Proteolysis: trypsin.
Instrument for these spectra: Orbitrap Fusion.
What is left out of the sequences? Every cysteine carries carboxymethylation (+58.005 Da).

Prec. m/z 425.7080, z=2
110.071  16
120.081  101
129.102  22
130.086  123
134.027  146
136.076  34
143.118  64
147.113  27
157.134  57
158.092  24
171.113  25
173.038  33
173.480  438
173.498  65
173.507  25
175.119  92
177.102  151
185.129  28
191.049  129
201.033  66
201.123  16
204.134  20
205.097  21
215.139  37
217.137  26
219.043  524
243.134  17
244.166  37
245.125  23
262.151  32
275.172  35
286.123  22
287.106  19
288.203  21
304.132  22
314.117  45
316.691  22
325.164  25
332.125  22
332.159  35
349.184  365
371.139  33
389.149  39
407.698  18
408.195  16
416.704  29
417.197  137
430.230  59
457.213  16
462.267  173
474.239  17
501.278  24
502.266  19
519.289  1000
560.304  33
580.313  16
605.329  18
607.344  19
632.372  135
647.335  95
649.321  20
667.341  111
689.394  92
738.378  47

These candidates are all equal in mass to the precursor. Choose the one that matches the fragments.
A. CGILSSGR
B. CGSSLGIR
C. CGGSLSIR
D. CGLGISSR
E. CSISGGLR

D, that is, CGLGISSR. Matches among the b and y ions: 7 for A, 6 for B, 6 for C, 11 for D and 3 for E.

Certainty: very strong
Assignments: 134.027 [a1]; 143.118 [internal GL-CO]; 158.092 [y1-NH3]; 171.113 [internal GL]; 175.119 [y1]; 191.049 [a2]; 201.033 [b2-H2O]; 201.123 [internal IS]; 219.043 [b2]; 245.125 [y2-NH3]; 262.151 [y2]; 304.132 [a3]; 314.117 [b3-H2O]; 316.691 [y6 2+]; 332.125 [b3]; 332.159 [y3-NH3]; 349.184 [y3]; 371.139 [b4-H2O]; 389.149 [b4]; 416.704 [prec-H2O 2+]; 417.197 [prec-NH3 2+]; 462.267 [y4]; 501.278 [y5-H2O]; 502.266 [y5-NH3]; 519.289 [y5]; 632.372 [y6]; 689.394 [y7]